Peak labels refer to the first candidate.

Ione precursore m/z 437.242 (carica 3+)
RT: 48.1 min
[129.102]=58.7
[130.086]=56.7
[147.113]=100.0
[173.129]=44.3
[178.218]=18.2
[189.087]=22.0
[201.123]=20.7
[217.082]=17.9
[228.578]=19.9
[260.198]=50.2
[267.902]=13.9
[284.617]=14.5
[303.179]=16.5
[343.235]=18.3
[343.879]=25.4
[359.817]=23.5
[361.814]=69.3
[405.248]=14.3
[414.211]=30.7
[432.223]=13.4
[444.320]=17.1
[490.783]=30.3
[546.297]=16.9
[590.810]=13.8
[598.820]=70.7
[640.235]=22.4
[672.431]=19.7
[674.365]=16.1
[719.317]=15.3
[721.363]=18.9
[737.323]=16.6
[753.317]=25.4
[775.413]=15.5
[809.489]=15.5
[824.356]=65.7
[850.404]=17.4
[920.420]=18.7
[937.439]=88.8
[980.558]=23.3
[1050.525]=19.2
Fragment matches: 129.102 -> y1-H2O, 130.086 -> y1-NH3, 147.113 -> y1, 173.129 -> a2, 189.087 -> internal SE-CO, 201.123 -> b2, 217.082 -> internal SE, 260.198 -> y2, 405.248 -> y7(2+), 444.320 -> y4, 490.783 -> y9(2+), 546.297 -> y10-H2O(2+), 598.820 -> y11(2+), 672.431 -> y6, 753.317 -> b7, 809.489 -> y7, 920.420 -> b9-NH3, 937.439 -> b9, 980.558 -> y9, 1050.525 -> b10
First choice: ISEGNHDIALIK
Reliability: 0.99
Modifications: none
Molecular formula: C57H96N16O19
Share of listed intensity explained: 61%

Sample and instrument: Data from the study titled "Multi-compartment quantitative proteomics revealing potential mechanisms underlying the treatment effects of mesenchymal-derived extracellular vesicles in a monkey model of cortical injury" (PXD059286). The sample was prepared from Macaca mulatta. Sample details: material: depleted plasma; health: cortical injury of primary motor cortex; time: 14 days after injury (before second infusion). The sample was digested using trypsin. The measurements used Orbitrap Fusion Lumos as the mass spectrometer and HCD for fragmentation.